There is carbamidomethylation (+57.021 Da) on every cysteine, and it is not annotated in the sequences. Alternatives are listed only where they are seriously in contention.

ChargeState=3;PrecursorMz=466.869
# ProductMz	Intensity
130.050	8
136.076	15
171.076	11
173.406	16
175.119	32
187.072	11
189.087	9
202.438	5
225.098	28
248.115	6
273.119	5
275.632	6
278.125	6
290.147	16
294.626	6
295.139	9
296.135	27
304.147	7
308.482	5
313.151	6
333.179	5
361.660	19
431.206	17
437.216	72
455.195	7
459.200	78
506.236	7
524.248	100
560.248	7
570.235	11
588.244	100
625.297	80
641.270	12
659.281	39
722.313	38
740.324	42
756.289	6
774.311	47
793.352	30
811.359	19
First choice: HSAYEADTSFDR
Probability correct: 0.99
Modified residues: none
Elemental formula: C59H83N17O23
Theoretical neutral mass: 1397.5848 Da
Explained intensity: 92%
Cleavages seen: 10 of 11
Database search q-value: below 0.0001
From protein: DUF3501 family protein (FEAC_15370, A0A0D8FU05)
Position in protein: 172-183
Organism: Ferrimicrobium acidiphilum
Neutral mass: 1397.585 Da
Order not fixed by the main ion series: H1-S2
Fragment matches: 175.119 [y1+]; 290.147 [y2+]; 437.216 [y3+]; 524.248 [y4+]; 625.297 [y5+]; 313.151 [y5++]; 740.324 [y6+]; 811.359 [y7+]; 225.098 [b2+]; 296.135 [b3+]; 459.200 [b4+]; 588.244 [b5+]; 294.626 [b5++]; 659.281 [b6+]; 774.311 [b7+]; 273.119 [y2-NH3+]; 506.236 [y4-H2O+]; 304.147 [y5-H2O++]; 722.313 [y6-H2O+]; 361.660 [y6-H2O++]; 793.352 [y7-H2O+]; 278.125 [b3-H2O+]; 570.235 [b5-H2O+]; 641.270 [b6-H2O+]; 431.206 [a4+]; 560.248 [a5+]; 171.076 [TS-H2O internal]; 187.072 [AD internal]; 189.087 [TS internal]; 136.076 [immonium Y]

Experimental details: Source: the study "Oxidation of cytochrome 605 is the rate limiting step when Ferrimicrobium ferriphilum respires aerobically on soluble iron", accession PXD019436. The sample under study is from Ferrimicrobium acidiphilum DSM 19497. The peptides come from proteins digested with trypsin. MS/MS on Orbitrap Fusion, fragmentation by HCD.